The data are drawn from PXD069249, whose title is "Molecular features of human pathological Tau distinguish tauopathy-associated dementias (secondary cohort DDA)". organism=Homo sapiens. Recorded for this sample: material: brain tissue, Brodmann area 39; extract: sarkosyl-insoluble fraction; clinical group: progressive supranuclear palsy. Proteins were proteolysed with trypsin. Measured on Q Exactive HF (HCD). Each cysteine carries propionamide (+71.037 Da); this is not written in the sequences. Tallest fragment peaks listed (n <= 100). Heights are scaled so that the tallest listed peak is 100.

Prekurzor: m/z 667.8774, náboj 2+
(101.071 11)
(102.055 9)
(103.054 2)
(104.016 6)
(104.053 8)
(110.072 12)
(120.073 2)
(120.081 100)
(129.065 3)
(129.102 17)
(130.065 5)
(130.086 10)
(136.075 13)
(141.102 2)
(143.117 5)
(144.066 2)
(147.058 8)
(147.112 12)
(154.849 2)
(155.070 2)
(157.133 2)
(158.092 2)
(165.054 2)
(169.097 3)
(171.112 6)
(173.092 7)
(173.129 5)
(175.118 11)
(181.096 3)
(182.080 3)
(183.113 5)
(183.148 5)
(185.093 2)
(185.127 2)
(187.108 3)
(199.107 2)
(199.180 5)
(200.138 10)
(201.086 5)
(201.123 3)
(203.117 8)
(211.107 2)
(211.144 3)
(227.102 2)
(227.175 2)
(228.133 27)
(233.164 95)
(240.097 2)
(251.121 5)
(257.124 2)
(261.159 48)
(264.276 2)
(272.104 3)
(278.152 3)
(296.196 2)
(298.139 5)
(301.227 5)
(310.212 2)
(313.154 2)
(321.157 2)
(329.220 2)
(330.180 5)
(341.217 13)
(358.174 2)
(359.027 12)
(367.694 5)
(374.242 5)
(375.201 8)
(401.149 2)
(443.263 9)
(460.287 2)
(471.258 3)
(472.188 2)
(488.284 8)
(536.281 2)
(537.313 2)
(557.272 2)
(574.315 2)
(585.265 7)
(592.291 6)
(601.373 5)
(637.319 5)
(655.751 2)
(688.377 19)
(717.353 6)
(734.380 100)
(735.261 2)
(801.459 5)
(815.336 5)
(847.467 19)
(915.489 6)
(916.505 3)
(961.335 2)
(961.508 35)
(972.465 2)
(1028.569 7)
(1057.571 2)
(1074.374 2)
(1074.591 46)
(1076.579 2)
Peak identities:
175.118	y1
536.281	y4
734.380	y6
367.694	y6++
847.467	y7
961.508	y8
1074.591	y9
261.159	b2
374.242	b3
488.284	b4
601.373	b5
158.092	y1-NH3
717.353	y6-NH3
1057.571	y9-NH3
471.258	b4-NH3
233.164	a2
460.287	a4
171.112	internal PT-CO
181.096	internal PT-H2O
183.148	internal LP-CO
199.107	internal PT
199.180	internal IL-CO
200.138	internal LN-CO
211.144	internal LP
227.175	internal IL
228.133	internal LN
341.217	internal ILN
120.081	immonium F
Proposed peptide: FILNLPTFS[Formyl]VR
Confidence in the match: probable, 85%
Other possibilities: anything else - outside chance, 15%
PTMs: formylation on S9; Calculated monoisotopic mass: 1333.7394 Da; Precursor mass error: +0.6 ppm; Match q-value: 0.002; From protein: Proteasome subunit beta type-2 (PSMB2, P49721); Residues: 171-181